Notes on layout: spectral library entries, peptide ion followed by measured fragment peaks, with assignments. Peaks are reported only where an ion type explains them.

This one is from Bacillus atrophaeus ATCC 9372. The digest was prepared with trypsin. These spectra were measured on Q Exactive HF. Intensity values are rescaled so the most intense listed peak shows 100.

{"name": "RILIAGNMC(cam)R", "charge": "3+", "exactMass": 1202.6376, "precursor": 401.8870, "moz": [86.097,104.053,112.087,158.093,175.119,270.191,303.112,312.155,335.148,355.280,383.276,466.187,468.364,496.360,539.401,563.204,567.394,580.230,620.224,624.414,637.256,691.261,708.290,821.377], "abundance": [100,6,5,3,19,9,3,3,15,11,53,18,25,50,8,8,8,11,13,8,26,9,16,3], "label": ["L/I immonium","M immonium","R-NH3 immonium","y1-NH3+","y1+","b2+","int GNM","y8+++","y2+","a3+","b3+","y3+","a4+","b4+","a5+","y4-NH3+","b5+","y4+","y5-NH3+","b6+","y5+","y6-NH3+","y6+","y7+"]}
Confidence: secure

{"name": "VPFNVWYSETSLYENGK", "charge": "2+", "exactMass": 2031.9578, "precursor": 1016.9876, "moz": [147.113,159.091,169.134,186.123,197.128,204.134,214.117,217.133,245.129,262.118,301.150,318.177,344.196,359.170,361.186,429.209,430.246,447.219,458.239,529.312,540.279,557.309,593.252,610.279,644.316,723.366,726.361,743.383,807.376,810.398,889.415,906.444,911.446,1040.483,1127.518,1273.557,1290.583,1459.646,1476.664,1575.729,1689.782], "abundance": [9,8,22,15,28,16,9,10,22,11,12,29,12,67,8,12,28,26,100,40,12,44,7,45,16,13,10,18,14,19,10,10,24,20,62,12,76,12,91,16,18], "label": ["y1+","W immonium","a2+","y2-H2O+","b2+","y2+","int NV","int PF-CO","int PF","int FN","y3-NH3+","y3+","b3+","int PFN","int FNV","y4-H2O+","a4+","y4+","b4+","a5+","b5-NH3+","b5+","y5-NH3+","y5+","int PFNVW","y6+","b6-NH3+","b6+","int PFNVWY","y7+","b7-NH3+","b7+","y8+","y9+","y10+","y11-NH3+","y11+","y12-NH3+","y12+","y13+","y14+"]}
Confidence: secure